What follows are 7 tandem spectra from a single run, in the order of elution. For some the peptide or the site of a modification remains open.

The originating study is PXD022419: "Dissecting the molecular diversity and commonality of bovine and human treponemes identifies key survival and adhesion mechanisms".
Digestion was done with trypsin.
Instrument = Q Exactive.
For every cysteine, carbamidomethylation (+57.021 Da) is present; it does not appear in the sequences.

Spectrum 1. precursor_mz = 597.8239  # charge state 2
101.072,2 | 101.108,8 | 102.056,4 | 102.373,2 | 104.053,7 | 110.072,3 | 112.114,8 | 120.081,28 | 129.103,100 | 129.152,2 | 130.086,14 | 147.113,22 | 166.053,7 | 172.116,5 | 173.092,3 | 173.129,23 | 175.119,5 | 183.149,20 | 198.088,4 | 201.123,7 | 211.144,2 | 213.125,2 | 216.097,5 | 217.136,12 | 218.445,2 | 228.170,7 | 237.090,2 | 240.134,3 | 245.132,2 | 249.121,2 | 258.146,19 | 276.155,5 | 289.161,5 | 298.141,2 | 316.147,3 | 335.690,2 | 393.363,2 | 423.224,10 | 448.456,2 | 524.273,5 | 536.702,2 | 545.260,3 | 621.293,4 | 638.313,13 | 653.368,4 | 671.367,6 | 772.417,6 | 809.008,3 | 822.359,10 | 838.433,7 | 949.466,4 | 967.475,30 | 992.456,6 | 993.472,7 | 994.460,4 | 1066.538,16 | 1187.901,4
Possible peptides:
  KVESINTFEK [0.99]
Formula: C53H87N13O18
Precursor mass error: +3.4 ppm
Share of listed intensity explained: 73%
Backbone bonds with an ion: 8 of 9
Peak annotations: 147.113 is y1, 276.155 is y2, 423.224 is y3, 524.273 is y4, 638.313 is y5, 838.433 is y7, 967.475 is y8, 1066.538 is y9, 228.170 is b2, 671.367 is b6, 772.417 is b7, 129.103 is y1-H2O, 130.086 is y1-NH3, 258.146 is y2-H2O, 621.293 is y5-NH3, 949.466 is y8-H2O, 211.144 is b2-NH3, 653.368 is b6-H2O, 101.108 is a1, 173.129 is int SI-CO, 198.088 is int NT-H2O, 201.123 is int SI, 216.097 is int NT, 249.121 is int TF, 298.141 is int VES-H2O, 316.147 is int VES, 102.056 is Imm-E, 120.081 is Imm-F

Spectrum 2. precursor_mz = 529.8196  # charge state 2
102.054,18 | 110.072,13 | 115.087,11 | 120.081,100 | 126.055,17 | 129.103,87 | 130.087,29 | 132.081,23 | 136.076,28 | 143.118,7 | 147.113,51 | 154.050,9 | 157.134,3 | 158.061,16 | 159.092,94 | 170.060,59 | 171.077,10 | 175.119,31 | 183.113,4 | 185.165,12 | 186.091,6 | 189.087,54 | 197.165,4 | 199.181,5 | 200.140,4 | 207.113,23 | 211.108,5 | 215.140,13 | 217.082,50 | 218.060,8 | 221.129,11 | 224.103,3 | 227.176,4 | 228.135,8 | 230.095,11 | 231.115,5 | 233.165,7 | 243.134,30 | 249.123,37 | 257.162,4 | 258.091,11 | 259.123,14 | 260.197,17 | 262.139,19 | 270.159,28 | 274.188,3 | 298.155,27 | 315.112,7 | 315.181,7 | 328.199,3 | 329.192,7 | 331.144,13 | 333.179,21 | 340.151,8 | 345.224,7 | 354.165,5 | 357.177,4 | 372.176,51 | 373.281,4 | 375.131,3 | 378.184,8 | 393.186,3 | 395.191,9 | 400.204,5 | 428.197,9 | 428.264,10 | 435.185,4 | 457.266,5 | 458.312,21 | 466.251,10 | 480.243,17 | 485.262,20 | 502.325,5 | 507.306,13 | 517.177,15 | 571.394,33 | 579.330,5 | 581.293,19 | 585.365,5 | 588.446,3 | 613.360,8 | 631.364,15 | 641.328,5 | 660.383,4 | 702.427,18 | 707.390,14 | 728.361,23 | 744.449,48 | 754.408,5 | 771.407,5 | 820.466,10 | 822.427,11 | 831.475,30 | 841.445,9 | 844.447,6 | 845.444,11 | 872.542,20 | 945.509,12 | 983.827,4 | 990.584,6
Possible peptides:
  WKIEEIIK [0.65]
  WKIEELIK [0.30]
I/L variants: identical fragment masses.
Peak annotations for the first candidate: 147.113 is y1, 260.197 is y2, 373.281 is y3, 502.325 is y4, 631.364 is y5, 744.449 is y6, 872.542 is y7, 315.181 is b2, 428.264 is b3, 129.103 is y1-H2O, 130.087 is y1-NH3, 613.360 is y5-H2O, 298.155 is b2-NH3, 354.165 is int IEE-H2O, 372.176 is int IEE, 485.262 is int IEEI, 102.054 is Imm-E, 159.092 is Imm-W
Likely co-fragmented peptide: SEIFTFADK/2 at m/z 529.27, with 217.082 is b2, 262.139 is y2, 333.179 is y3, 480.243 is y4, 581.293 is y5, 728.361 is y6, 841.445 is y7

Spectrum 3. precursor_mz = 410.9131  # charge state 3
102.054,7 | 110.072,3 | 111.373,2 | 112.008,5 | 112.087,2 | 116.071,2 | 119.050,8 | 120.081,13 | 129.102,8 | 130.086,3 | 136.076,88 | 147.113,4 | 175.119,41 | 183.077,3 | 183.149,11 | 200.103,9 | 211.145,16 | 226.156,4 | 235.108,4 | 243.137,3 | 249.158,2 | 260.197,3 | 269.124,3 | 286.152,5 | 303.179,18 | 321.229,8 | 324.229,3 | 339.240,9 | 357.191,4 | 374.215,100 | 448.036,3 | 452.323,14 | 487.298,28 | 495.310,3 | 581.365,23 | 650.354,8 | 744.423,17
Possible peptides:
  KPLLEYIAQR [0.99]
Formula: C57H95N15O15
Precursor mass error: +3.5 ppm
Share of listed intensity explained: 85%
Backbone bonds with an ion: 8 of 9
Peak annotations: 175.119 is y1, 303.179 is y2, 374.215 is y3, 487.298 is y4, 650.354 is y5, 226.156 is b2, 339.240 is b3, 452.323 is b4, 581.365 is b5, 744.423 is b6, 286.152 is y2-NH3, 357.191 is y3-NH3, 321.229 is b3-H2O, 183.149 is int PL-CO, 200.103 is int AQ, 211.145 is int PL, 324.229 is int PLL, 102.054 is Imm-E, 112.087 is Imm-R-NH3, 136.076 is Imm-Y

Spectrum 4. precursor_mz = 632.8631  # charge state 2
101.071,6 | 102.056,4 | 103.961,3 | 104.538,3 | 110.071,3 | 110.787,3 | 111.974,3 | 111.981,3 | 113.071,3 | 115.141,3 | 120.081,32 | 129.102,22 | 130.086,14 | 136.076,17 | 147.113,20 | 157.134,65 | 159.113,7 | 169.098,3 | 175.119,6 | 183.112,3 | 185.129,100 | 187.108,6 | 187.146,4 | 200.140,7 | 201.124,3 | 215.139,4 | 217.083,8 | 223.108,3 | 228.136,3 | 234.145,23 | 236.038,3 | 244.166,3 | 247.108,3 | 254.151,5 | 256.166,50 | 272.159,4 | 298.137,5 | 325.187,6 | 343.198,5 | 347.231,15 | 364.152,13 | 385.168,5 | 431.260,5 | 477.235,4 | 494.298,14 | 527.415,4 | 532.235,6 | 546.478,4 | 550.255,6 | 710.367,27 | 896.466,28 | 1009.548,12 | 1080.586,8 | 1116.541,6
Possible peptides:
  IAALSVSEFISK [0.99]
Formula: C58H97N13O18
Precursor mass error: +3.3 ppm
Share of listed intensity explained: 79%
Backbone bonds with an ion: 8 of 11
Peak annotations: 147.113 is y1, 234.145 is y2, 347.231 is y3, 494.298 is y4, 710.367 is y6, 896.466 is y8, 1009.548 is y9, 1080.586 is y10, 185.129 is b2, 256.166 is b3, 129.102 is y1-H2O, 130.086 is y1-NH3, 157.134 is a2, 159.113 is int SV-CO, 169.098 is int SV-H2O, 183.112 is int LS-H2O, 187.108 is int SV, 201.124 is int LS, 217.083 is int SE, 254.151 is int ALS-H2O, 272.159 is int ALS, 343.198 is int AALS, 364.152 is int SEF, 477.235 is int SEFI, 102.056 is Imm-E, 120.081 is Imm-F

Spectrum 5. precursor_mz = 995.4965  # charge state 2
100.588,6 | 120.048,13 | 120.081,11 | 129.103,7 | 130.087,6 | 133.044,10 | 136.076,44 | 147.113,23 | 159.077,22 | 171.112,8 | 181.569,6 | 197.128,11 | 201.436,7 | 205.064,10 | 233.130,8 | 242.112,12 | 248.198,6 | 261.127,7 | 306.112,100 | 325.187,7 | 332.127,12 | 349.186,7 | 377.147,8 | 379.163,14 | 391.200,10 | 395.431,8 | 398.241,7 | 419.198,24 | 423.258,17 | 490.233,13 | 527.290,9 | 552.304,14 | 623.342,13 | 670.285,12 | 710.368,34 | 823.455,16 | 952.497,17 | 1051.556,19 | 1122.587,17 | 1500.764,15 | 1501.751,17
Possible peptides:
  TGM[+15.9949]LATNYAVELSAEYLK [0.99]
Formula: C88H140N20O30S
Precursor mass error: +1.0 ppm
Share of listed intensity explained: 75%
Backbone bonds with an ion: 13 of 17
Peak annotations: 147.113 is y1, 423.258 is y3, 552.304 is y4, 623.342 is y5, 710.368 is y6, 823.455 is y7, 952.497 is y8, 1051.556 is y9, 1122.587 is y10, 1500.764 is y13, 159.077 is b2, 306.112 is b3, 419.198 is b4, 490.233 is b5, 129.103 is y1-H2O, 130.087 is y1-NH3, 242.112 is b3-CH4SO, 391.200 is a4, 171.112 is int AV, 205.064 is int GM[+15.9949], 233.130 is int M[+15.9949]L-CO, 261.127 is int M[+15.9949]L, 379.163 is int TNY, 136.076 is Imm-Y

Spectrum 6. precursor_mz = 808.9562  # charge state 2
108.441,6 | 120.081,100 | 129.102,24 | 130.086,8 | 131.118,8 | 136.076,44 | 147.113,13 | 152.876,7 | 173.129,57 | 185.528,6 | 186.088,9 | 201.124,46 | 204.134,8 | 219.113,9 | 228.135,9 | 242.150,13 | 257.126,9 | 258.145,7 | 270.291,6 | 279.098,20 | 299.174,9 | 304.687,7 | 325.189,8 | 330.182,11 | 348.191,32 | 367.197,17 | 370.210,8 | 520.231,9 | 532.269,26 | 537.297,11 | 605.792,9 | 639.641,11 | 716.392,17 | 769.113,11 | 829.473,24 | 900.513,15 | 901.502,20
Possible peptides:
  SLFAANLAIALGQAEK [0.90]
Formula: C73H121N19O22
Precursor mass error: +2.8 ppm
Share of listed intensity explained: 70%
Backbone bonds with an ion: 7 of 15
Peak annotations: 147.113 is y1, 532.269 is y5, 716.392 is y7, 829.473 is y8, 900.513 is y9, 201.124 is b2, 348.191 is b3, 901.502 is b9, 129.102 is y1-H2O, 130.086 is y1-NH3, 258.145 is y2-H2O, 330.182 is b3-H2O, 173.129 is a2, 186.088 is int AN, 219.113 is int FA, 228.135 is int NL, 242.150 is int ALG, 257.126 is int AAN, 370.210 is int AANL, 120.081 is Imm-F

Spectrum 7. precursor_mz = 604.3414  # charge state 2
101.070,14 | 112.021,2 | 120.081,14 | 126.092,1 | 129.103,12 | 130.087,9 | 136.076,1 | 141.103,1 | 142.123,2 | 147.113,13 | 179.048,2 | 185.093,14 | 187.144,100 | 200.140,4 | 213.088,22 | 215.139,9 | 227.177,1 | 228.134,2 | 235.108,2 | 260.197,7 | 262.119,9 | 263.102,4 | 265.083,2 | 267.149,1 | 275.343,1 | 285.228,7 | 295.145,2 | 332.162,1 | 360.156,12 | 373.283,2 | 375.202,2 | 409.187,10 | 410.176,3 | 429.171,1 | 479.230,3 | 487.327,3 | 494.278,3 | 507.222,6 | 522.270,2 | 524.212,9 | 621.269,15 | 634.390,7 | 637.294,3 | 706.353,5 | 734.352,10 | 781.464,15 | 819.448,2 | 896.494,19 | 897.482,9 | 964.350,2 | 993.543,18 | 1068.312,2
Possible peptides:
  TLPDFFNILK [0.99]
Formula: C59H90N12O15
Precursor mass error: +2.8 ppm
Share of listed intensity explained: 84%
Backbone bonds with an ion: 8 of 9
Peak annotations: 147.113 is y1, 260.197 is y2, 373.283 is y3, 487.327 is y4, 634.390 is y5, 781.464 is y6, 896.494 is y7, 993.543 is y8, 215.139 is b2, 129.103 is y1-H2O, 130.087 is y1-NH3, 187.144 is a2, 185.093 is int PD-CO, 200.140 is int NI-CO, 213.088 is int PD, 227.177 is int IL, 228.134 is int NI, 235.108 is int DF-CO, 262.119 is int FN, 263.102 is int DF, 267.149 is int FF-CO, 295.145 is int FF, 360.156 is int PDF, 375.202 is int FNI, 409.187 is int FFN, 507.222 is int PDFF, 522.270 is int FFNI, 524.212 is int DFFN, 621.269 is int PDFFN, 734.352 is int PDFFNI, 120.081 is Imm-F